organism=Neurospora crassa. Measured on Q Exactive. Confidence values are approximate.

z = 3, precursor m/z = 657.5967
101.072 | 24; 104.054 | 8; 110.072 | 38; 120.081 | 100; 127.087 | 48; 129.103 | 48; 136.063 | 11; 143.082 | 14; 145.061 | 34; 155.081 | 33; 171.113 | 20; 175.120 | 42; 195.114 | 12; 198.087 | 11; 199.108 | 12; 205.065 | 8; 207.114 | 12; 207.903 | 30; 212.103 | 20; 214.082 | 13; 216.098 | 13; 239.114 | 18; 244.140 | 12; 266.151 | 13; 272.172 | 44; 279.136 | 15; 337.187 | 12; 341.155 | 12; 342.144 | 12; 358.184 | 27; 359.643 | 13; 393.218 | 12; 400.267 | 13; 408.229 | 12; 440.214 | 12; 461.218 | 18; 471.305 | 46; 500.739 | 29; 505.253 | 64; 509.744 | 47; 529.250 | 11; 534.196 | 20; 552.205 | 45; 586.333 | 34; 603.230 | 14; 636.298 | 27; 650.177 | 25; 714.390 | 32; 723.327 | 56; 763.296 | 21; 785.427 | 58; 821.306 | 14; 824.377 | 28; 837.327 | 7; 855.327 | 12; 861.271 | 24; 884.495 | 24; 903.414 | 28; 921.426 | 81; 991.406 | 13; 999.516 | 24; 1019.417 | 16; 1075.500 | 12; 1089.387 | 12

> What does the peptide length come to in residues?
18 amino acid residues.

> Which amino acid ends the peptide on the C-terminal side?
R, that is, arginine.

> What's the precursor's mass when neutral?
1969.768 Da. Working: subtract the proton mass 1.00728 from the m/z, then multiply by 3.

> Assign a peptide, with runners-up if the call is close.
SGSQGM(ox)SFGPPTSMFNS(ph)R [confident, 99%]

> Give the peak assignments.
175.120 y1 +R
603.230 y4 +FNS(ph)
821.306 y6 +SM
1019.417 y8 +PT
145.061 b2 +SG
855.327 b9
244.140 y2-H3PO4
358.184 y3-H3PO4
505.253 y4-H3PO4
636.298 y5-H3PO4
723.327 y6-H3PO4
824.377 y7-H3PO4
921.426 y8-H3PO4
461.218 y8-H3PO4++
509.744 y9-H3PO4++
1075.500 y10-H3PO4
214.082 b3-H2O
342.144 b4-H2O
837.327 b9-H2O
101.072 imm Q
104.054 imm M
120.081 imm F